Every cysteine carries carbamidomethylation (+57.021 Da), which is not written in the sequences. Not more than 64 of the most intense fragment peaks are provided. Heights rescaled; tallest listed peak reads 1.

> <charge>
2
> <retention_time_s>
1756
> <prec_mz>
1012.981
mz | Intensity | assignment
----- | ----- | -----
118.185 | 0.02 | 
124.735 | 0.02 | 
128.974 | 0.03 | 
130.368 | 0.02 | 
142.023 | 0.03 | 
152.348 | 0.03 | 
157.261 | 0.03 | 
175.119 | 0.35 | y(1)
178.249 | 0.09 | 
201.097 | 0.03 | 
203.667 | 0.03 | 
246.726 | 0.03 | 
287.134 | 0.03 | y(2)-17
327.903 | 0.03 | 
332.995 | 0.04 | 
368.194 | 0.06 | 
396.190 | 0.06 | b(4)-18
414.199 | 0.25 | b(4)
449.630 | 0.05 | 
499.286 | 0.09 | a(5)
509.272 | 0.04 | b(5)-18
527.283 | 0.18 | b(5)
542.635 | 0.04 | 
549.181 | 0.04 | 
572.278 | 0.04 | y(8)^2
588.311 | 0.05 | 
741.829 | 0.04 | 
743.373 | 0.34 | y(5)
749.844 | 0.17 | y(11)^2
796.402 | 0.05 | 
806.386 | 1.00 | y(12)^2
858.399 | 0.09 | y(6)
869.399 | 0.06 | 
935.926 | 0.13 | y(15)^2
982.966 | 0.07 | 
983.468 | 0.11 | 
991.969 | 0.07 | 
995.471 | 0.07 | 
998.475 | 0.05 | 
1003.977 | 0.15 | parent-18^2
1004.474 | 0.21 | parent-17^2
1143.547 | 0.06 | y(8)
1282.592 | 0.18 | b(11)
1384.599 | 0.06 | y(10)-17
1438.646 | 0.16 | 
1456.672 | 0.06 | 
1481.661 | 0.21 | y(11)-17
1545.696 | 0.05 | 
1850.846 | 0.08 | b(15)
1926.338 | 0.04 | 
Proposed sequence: [Delta:H(2)C(2)]-KGSDIPEEERDYYLER
ID confidence: less likely, 35%
Observed mass: 2023.947 Da

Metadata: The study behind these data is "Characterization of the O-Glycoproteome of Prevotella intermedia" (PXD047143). The origin of the sample is Prevotella intermedia ATCC 25611 = DSM 20706. Recorded for this sample: strain: ATCC 25611. Proteolysis was carried out with trypsin. Analysis was carried out on Orbitrap Fusion Lumos.